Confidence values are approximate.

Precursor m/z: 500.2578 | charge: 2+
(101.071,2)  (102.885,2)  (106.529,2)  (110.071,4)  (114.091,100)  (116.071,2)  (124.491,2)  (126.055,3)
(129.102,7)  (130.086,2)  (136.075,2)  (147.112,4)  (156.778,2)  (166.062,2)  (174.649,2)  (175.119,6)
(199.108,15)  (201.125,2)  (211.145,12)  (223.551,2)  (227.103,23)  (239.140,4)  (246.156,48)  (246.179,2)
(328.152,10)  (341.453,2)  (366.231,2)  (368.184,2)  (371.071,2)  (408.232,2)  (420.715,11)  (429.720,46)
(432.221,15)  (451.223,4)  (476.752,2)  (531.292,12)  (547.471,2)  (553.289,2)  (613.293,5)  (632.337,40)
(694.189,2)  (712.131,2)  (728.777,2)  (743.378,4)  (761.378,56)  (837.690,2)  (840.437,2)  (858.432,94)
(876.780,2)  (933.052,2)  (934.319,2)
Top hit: (+42.01)-VPETVADAR
Confidence: 99%
Competing matches: none in contention
Modifications: acetylation on the N-terminus; Elemental formula: C42H70N12O16; Theoretical neutral mass: 998.5033 Da; Precursor mass error: -2.2 ppm; Intensity explained: 86%; Backbone bonds with an ion: 7 of 8; Protein: Adrenodoxin, mitochondrial (FDX1, P10109); Location: 167-175; Organism: Homo sapiens; Neutral mass: 998.501 Da; Order taken from the database: A6-D7
Peaks accounted for: [(114.09, "a1"), (175.12, "y1"), (199.11, "internal-PE-CO"), (201.13, "internal-TV"), (211.15, "a2"), (227.10, "internal-PE"), (239.14, "b2"), (246.16, "y2"), (328.15, "internal-PET"), (368.18, "b3"), (420.72, "y8-H2O^2"), (429.72, "y8^2"), (432.22, "y4"), (451.22, "b4-H2O"), (531.29, "y5"), (632.34, "y6"), (761.38, "y7"), (858.43, "y8")]

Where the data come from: Species sampled: Homo sapiens. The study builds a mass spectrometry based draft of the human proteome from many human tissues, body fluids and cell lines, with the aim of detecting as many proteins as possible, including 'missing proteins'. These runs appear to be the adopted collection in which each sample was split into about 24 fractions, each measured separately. Digestion protease: trypsin. Ion dissociation was performed by HCD.